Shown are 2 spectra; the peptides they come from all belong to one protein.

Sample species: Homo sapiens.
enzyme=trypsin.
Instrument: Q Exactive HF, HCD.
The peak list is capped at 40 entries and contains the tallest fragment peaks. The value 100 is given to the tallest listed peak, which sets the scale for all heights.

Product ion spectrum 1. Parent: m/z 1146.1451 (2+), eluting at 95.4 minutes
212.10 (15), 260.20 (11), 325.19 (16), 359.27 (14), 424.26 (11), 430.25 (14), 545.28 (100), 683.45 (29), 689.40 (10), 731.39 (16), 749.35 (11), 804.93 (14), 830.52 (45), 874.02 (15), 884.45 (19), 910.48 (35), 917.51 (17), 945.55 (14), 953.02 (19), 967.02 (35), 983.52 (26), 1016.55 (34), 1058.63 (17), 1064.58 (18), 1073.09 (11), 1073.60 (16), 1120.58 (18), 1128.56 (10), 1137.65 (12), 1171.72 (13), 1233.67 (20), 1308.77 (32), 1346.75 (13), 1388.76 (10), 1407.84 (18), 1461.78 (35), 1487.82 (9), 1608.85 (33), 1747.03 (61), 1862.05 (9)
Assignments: 260.20 -> y2 +IK, 359.27 -> y3 +V, 683.45 -> y6 +PNI, 830.52 -> y7 +F, 945.55 -> y8 +D, 1058.63 -> y9 +L, 1171.72 -> y10 +L, 1308.77 -> y11 +H, 1407.84 -> y12 +V, 1747.03 -> y15 +PLE, 874.02 -> y15^2, 1862.05 -> y16 +D, 430.25 -> b4, 545.28 -> b5 +D, 884.45 -> b8 +PLE, 983.52 -> b9 +V, 1120.58 -> b10 +H, 1233.67 -> b11 +L, 1346.75 -> b12 +L, 1461.78 -> b13 +D, 731.39 -> b13^2, 1608.85 -> b14 +F, 804.93 -> b14^2, 910.48 -> b16^2 +PN, 967.02 -> b17^2 +I, 1016.55 -> b18^2 +V, 1073.09 -> b19^2 +I, 1064.58 -> b19-NH3^2, 1137.65 -> parent-NH3^2, 212.10 -> int. PN, 325.19 -> int. PNI, 424.26 -> int. PNIV, 689.40 -> int. PLEVHL, 1073.60 -> b19^2 isotope
Matches:
* KGMLDPLEVHLLDFPNIVIK: 0.99

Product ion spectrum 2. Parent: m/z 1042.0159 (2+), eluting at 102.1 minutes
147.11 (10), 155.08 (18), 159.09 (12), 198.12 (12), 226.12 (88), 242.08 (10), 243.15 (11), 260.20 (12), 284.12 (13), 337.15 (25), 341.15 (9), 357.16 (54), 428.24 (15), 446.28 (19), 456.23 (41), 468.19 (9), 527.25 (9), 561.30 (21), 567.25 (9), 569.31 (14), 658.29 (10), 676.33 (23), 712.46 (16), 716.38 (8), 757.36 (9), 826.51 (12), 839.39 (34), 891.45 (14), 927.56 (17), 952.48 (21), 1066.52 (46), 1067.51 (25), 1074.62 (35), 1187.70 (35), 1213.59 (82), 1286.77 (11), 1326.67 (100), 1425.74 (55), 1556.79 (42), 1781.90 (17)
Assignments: 147.11 -> y1 +K, 260.20 -> y2 +L, 446.28 -> y3 +W, 561.30 -> y4 +D, 676.33 -> y5 +D, 839.39 -> y6 +Y, 952.48 -> y7 +L, 1066.52 -> y8 +N, 1213.59 -> y9 +F, 1326.67 -> y10 +L, 1425.74 -> y11 +V, 1556.79 -> y12 +M, 1781.90 -> y14 +PQ, 891.45 -> y14^2, 527.25 -> b5, 658.29 -> b6 +M, 757.36 -> b7 +V, 155.08 -> b2-H2O, 284.12 -> b3-H2O, 198.12 -> int. PQ-CO, 226.12 -> int. PQ, 357.16 -> int. PQM, 456.23 -> int. PQMV, 569.31 -> int. PQMVL, 716.38 -> int. PQMVLF, 159.09 -> imm(W)
Matches:
* ATEPQMVLFNLYDDWLK: 0.99

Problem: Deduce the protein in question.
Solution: Pre-mRNA-processing-splicing factor 8 (PRPF8, Q6P2Q9).